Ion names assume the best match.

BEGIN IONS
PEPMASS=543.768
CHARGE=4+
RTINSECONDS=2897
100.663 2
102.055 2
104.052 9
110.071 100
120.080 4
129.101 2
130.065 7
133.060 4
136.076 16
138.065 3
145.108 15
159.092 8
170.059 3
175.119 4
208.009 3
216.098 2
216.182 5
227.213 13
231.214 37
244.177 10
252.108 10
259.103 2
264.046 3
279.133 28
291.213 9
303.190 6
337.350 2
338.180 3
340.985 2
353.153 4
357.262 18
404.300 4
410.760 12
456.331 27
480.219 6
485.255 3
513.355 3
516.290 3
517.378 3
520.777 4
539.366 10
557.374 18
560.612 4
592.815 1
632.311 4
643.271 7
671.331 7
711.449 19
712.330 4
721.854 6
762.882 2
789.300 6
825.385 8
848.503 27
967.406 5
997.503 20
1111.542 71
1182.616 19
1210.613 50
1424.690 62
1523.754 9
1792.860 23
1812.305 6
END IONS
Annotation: y2 at 279.133 | b1 at 244.177 | b2 at 357.262 | b3 at 456.331 | b4 at 557.374 | b6 at 711.449 | b7 at 848.503 | b8 at 997.503 | b9 at 1111.542 | b10 at 1210.613 | b11++ at 671.331 | b12++ at 721.854 | b15 at 1792.860 | y6-H2O at 712.330 | b4-H2O at 539.366 | b12-H2O at 1424.690 | b13-H2O at 1523.754 | b13-NH3++ at 762.882 | a1 at 216.182 | a10 at 1182.616 | int NT at 216.098 | int HN at 252.108 | int C[Methylthio]N at 264.046 | int TVH at 338.180 | int HNT at 353.153 | imm. M at 104.052 | imm. H at 110.071 | imm. Y at 136.076 | tag ion at 145.108
Candidates, best first:
#1 [iTRAQ4plex]-VLVTPGHC[Methylthio]NVMTVHNTPY, probability 99%
PTMs: an iTRAQ 4-plex tag on the N-terminus and methylthio (MMTS) blocking on C8 | Formula: C92[13C]3H150N25[15N]O26S3 | Calculated mass: 2171.0448 Da | Explained intensity: 75% | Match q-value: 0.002 | Observed mass: 2171.043 Da | Residues the ladder does not order: P5-G6, V13-N15, P17-Y18

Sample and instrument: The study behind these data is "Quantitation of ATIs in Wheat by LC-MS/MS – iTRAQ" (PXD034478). The study's record names Triticum aestivum and Triticum turgidum subsp. durum. Sample details: material: wholemeal flour (grain); extract: total extractable protein (50% 1-propanol, Tris-HCl, DTT), tryptic peptides; itraq mix: control cultivar (114, 116) and ATI-silenced line (115, 117). Proteolytic enzyme: trypsin. Measured on Q Exactive HF.